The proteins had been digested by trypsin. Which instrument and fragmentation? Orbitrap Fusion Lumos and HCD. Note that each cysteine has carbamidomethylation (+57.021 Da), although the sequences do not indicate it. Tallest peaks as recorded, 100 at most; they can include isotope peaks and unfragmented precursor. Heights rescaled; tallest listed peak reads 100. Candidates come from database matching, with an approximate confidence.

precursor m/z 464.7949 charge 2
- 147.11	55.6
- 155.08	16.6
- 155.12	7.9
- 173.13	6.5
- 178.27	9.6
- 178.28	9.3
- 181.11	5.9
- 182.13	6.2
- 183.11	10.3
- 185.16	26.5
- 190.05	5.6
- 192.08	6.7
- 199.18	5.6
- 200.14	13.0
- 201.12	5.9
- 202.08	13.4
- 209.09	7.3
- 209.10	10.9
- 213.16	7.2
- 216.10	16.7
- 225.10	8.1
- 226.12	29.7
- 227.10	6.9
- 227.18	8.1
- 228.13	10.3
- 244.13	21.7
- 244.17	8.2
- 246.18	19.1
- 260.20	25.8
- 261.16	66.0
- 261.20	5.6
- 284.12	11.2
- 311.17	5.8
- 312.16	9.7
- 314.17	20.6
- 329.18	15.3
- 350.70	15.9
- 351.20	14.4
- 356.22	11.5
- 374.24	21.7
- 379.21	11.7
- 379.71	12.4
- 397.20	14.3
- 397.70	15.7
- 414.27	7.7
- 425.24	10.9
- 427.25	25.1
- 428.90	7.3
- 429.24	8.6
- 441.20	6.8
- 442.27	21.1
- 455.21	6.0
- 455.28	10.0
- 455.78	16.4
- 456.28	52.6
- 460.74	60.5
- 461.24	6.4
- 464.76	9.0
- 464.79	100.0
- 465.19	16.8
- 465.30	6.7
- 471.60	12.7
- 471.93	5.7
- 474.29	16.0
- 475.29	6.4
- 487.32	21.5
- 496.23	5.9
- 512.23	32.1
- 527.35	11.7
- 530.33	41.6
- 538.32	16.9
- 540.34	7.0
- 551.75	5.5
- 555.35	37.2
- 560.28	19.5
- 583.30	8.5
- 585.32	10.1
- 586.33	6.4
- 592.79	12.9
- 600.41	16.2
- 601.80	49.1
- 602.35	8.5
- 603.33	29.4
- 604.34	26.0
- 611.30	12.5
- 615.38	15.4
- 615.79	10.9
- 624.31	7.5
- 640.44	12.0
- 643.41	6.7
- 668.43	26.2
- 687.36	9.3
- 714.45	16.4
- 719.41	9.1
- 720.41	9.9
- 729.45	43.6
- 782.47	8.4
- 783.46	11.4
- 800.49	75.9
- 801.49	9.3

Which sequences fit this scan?
1. KAEILINK [99%]

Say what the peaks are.
* 147.11 = y1
* 261.16 = y2
* 374.24 = y3
* 487.32 = y4
* 244.17 = y4++
* 600.41 = y5
* 729.45 = y6
* 800.49 = y7
* 200.14 = b2
* 329.18 = b3
* 442.27 = b4
* 555.35 = b5
* 668.43 = b6
* 782.47 = b7
* 244.13 = y2-NH3
* 783.46 = y7-NH3
* 182.13 = b2-H2O
* 183.11 = b2-NH3
* 311.17 = b3-H2O
* 312.16 = b3-NH3
* 425.24 = b4-NH3
* 538.32 = b5-NH3
* 414.27 = a4
* 527.35 = a5
* 640.44 = a6
* 456.28 = precursor-NH3++
* 464.79 = precursor++
* 314.17 = internal-AEI
* 356.22 = internal-EIL
* 427.25 = internal-AEIL
* 465.30 = precursor++ isotope
* 801.49 = y7 isotope

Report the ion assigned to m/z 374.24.
At m/z 374.24: y3, corresponding to the last 3 residues (INK), charge 1+.

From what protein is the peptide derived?
Microtubule-associated tumor suppressor 1 (MTUS1, Q9ULD2, Homo sapiens), residues 566 to 573.

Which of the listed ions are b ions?
b2, b3, b4, b5, b6 and b7.